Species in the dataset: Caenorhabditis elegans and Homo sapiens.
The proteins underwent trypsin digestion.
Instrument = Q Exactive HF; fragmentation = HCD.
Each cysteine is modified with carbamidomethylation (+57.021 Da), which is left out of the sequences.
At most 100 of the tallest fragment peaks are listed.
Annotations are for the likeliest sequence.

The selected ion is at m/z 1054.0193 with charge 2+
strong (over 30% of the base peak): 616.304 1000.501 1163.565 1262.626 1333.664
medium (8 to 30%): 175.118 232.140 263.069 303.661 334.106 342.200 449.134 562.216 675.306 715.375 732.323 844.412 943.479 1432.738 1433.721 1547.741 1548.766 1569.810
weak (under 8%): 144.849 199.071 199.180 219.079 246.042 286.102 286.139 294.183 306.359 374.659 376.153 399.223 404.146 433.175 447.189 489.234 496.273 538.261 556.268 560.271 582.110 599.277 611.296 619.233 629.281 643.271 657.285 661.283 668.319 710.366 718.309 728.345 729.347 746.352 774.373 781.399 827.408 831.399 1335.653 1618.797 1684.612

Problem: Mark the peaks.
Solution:
y1	175.12
y2	232.14
y6	616.30
y7	715.38
y8	844.41
y9	943.48
y10	1000.50
y11	1163.57
y12	1262.63
y13	1333.66
y14	1432.74
y16	1618.80
b3	342.20
b4	489.23
b5	560.27
b6	675.31
b7	774.37
y6-NH3	599.28
b5-CH4SO	496.27
b6-H2O	657.29
b7-CH4SO	710.37
a2	199.18
int(M[Oxidation]A)	219.08
int(DM[Oxidation])	263.07
int(ADV)	286.14
int(DM[Oxidation]A)	334.11
int(LDM[Oxidation])	376.15
int(M[Oxidation]ADV)	433.18
int(LDM[Oxidation]A)	447.19
int(DM[Oxidation]AD)	449.13

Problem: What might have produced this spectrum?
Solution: LLDM[Oxidation]ADVAVYGVEVPGTEGR, 0.99

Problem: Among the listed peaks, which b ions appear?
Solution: b3, b4, b5, b6 and b7.